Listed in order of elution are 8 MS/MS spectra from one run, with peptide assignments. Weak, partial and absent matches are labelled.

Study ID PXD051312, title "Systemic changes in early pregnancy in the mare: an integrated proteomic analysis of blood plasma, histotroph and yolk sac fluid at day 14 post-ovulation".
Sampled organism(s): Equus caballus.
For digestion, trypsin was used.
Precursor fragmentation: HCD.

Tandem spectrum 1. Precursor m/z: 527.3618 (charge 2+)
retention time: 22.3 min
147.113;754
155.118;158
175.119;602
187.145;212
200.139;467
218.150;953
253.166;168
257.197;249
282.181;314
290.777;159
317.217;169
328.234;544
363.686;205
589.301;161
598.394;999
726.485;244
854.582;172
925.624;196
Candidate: KAKKPALVAK (secure)
Precursor error: +1.9 ppm
Fragment matches:
598.39,y6
218.15,y2
147.11,y1
328.23,b3
200.14,b2
282.18,internal PAL
257.20,internal KK
726.49,y7
925.62,y9
854.58,y8
317.22,y3

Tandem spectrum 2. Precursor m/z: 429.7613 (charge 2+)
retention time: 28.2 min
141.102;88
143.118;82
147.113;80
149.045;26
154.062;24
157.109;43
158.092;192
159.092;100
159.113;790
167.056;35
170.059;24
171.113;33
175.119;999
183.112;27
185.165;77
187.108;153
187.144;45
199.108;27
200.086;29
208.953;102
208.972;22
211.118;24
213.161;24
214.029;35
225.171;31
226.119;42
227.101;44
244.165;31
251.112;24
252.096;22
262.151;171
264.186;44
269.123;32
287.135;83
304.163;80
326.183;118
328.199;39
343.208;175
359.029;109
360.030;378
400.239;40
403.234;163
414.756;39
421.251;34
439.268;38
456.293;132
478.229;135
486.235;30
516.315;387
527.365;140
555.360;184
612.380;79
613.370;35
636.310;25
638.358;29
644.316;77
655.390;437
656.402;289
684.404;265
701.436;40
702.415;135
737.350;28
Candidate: SVRLVER (secure)
Precursor error: -0.3 ppm
Fragment matches:
175.12,y1
159.11,a2
655.39,y5-NH3
516.32,y4
684.40,b6
158.09,y1-NH3
555.36,b5
343.21,b3
403.23,y3
187.11,b2
527.37,a5
456.29,b4
326.18,b3-NH3
287.14,y2-NH3
304.16,y2
185.17,internal LV-CO
157.11,y1-H2O
328.20,y5-NH3++
439.27,b4-NH3
421.25,p-NH3++
213.16,internal LV

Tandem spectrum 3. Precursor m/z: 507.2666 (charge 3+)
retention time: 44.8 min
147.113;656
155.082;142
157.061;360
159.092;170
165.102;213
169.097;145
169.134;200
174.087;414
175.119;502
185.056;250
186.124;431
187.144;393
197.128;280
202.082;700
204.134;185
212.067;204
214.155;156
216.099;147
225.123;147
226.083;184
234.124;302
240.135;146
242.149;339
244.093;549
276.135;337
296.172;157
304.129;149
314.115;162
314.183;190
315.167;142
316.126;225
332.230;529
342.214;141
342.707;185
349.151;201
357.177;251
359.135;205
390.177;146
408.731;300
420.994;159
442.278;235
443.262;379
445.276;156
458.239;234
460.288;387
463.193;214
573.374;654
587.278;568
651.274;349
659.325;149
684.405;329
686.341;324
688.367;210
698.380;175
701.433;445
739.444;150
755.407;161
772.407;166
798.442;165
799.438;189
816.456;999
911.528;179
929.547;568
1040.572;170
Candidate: APASPGSGNPPGTPKGK (probable)
Precursor error: -0.7 ppm
Fragment matches:
147.11,y1
332.23,y3
186.12,y2-H2O
684.41,y7
204.13,y2
342.71,y7++
240.14,b3
169.10,b2
Further peaks fit a co-eluting peptide: NSNFQLNQLQGKK [z=3] - b2 202.08, b3 316.13, y4 460.29, b4 463.19, y5 573.37, y6 701.43

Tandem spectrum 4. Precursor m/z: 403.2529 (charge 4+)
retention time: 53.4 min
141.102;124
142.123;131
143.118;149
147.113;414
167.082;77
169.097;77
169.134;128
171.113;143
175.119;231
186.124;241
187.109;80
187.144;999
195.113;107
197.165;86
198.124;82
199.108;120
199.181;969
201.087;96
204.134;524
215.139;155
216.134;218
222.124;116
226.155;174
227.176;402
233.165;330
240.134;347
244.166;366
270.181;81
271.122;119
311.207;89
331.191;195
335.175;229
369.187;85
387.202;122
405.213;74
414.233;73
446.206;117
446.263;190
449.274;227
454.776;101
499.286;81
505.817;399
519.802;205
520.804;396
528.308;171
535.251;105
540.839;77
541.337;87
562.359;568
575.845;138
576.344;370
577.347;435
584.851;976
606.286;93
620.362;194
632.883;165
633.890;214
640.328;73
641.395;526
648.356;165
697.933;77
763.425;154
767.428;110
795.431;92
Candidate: SKLILFPRRPSAPK (secure)
Precursor error: -0.2 ppm
Fragment matches:
584.85,y10++
641.40,y11++
147.11,y1
244.17,y2
216.13,b2
446.26,y8-NH3++
226.16,y2-H2O
528.31,y9++
632.88,y11-NH3++
575.85,y10-H2O++
199.11,b2-NH3
454.78,y8++
311.21,b3-H2O
198.12,b2-H2O
499.29,y5
697.93,y12++

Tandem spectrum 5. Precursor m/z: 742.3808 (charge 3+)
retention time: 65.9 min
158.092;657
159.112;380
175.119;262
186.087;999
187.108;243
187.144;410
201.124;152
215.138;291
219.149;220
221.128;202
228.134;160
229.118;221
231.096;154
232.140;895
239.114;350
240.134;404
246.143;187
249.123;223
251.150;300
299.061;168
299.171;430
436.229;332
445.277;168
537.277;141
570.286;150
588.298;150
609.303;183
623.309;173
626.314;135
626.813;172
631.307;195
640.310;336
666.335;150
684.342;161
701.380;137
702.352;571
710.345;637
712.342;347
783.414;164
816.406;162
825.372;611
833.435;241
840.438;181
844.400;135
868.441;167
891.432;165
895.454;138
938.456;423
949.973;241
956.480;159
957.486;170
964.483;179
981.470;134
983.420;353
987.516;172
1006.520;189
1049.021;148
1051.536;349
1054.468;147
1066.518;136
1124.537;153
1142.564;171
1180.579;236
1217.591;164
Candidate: NAIHTFVQSGSHLSATEKANL (secure)
Precursor error: -1.4 ppm
Fragment matches:
186.09,b2
158.09,a2
299.17,b3
640.31,b12++
436.23,b4
833.44,y8
229.12,y2-NH3
631.31,b12-H2O++
246.14,y2
1142.56,b11
445.28,y4
783.41,b7
816.41,y8-NH3
684.34,b6
228.13,y2-H2O
1124.54,b11-H2O
666.34,b6-H2O
537.28,b5
895.45,y17++
981.47,b9-NH3

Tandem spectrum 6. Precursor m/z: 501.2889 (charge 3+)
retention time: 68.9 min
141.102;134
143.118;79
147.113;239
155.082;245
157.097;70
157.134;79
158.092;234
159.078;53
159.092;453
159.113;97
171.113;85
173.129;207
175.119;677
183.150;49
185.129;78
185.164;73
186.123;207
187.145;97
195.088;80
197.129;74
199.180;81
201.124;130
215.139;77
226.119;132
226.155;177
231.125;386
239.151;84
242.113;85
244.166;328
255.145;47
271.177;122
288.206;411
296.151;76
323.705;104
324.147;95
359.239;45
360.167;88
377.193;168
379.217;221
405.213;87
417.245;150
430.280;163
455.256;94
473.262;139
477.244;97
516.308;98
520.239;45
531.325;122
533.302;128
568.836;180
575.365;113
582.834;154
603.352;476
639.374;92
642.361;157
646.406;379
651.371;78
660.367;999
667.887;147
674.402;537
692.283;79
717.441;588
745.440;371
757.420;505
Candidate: YGRLLAAPGSVELR (secure)
Precursor error: +2.4 ppm
Fragment matches:
660.37,y6
175.12,y1
717.44,a7
674.40,b6
757.42,y7
603.35,b5
288.21,y2
646.41,a6
745.44,b7
155.08,internal PG
158.09,y1-NH3
379.22,y7++
377.19,b3
642.36,y6-H2O
417.25,y3
226.12,internal APG
271.18,y2-NH3
575.37,a5
516.31,y4
360.17,b3-NH3
242.11,internal PGS
157.13,internal LA-CO
185.13,internal LA

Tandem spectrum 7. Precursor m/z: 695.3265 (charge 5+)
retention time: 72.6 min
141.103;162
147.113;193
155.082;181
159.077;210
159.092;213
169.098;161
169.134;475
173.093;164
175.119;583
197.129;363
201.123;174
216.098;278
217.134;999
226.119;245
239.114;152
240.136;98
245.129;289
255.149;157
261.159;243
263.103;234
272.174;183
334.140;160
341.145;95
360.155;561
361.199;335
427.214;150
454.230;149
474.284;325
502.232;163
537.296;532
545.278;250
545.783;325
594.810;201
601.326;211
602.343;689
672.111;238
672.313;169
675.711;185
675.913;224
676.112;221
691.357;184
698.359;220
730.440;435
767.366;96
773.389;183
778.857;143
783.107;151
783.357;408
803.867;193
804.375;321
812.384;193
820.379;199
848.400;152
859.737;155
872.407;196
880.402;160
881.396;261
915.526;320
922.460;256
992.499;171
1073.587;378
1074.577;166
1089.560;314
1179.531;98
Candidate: VPFDAATLHTSTAM(ox)AAQHGMDDDGTGQKQIWR (favoured); alternatively VPFDAATLHTSTAMAAQHGM(ox)DDDGTGQKQIWR (outside chance)
Positional isomers that this scan does not fully resolve.
Fragment matches, taking the likeliest candidate:
602.34,y4
175.12,y1
360.16,internal PFD
537.30,y9++
169.13,a2
730.44,y5
1073.59,y9
197.13,b2
361.20,y2
474.28,y3
804.38,y14++ 13C
915.53,y7
216.10,internal GTG
159.09,imm. W
594.81,y10++
872.41,y15++
803.87,y14++
502.23,internal PFDAA
334.14,internal FDA

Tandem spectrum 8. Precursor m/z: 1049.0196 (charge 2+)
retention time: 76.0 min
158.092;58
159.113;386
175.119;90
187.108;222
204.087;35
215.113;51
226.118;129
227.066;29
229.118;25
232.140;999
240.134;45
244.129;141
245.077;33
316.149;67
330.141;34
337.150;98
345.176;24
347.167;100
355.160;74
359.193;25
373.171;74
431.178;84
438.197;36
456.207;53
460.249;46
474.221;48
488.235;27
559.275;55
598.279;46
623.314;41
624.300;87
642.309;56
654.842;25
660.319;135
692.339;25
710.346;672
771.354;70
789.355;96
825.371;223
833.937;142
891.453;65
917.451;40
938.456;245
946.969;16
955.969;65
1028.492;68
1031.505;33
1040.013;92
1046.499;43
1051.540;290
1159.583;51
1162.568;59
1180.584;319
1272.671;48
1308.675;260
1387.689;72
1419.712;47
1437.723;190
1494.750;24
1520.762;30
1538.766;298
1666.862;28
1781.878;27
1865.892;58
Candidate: SVEDKTEKELLDSYIDGR (secure)
Precursor error: -1.3 ppm
Fragment matches:
232.14,y2
710.35,y6
159.11,a2
1180.58,y10
1538.77,y13
1051.54,y9
1308.68,y11
938.46,y8
825.37,y7
187.11,b2
1437.72,y12
833.94,y14++
244.13,internal DK
660.32,b6
347.17,y3
789.36,b7
1040.01,p-H2O++
175.12,y1
431.18,b4
373.17,internal EDK
355.16,internal EDK-H2O
1387.69,b12
771.35,b7-H2O
1028.49,b9-H2O
316.15,b3
955.97,y16++
891.45,y15++
1162.57,y10-H2O
1865.89,b16
158.09,y1-NH3
642.31,b6-H2O
559.28,b5
1159.58,b10
215.11,y2-NH3
1272.67,b11
474.22,internal EDKT
1419.71,y12-H2O
460.25,y4
1046.50,b9
623.31,y5
917.45,b8
330.14,y3-NH3
245.08,internal ED
1520.76,y13-H2O
227.07,internal ED-H2O
1666.86,y14
1781.88,y15
488.24,internal TEKE
359.19,internal KTE
654.84,y11++
692.34,y6-H2O
229.12,internal VE
345.18,internal DKT
946.97,y16-H2O++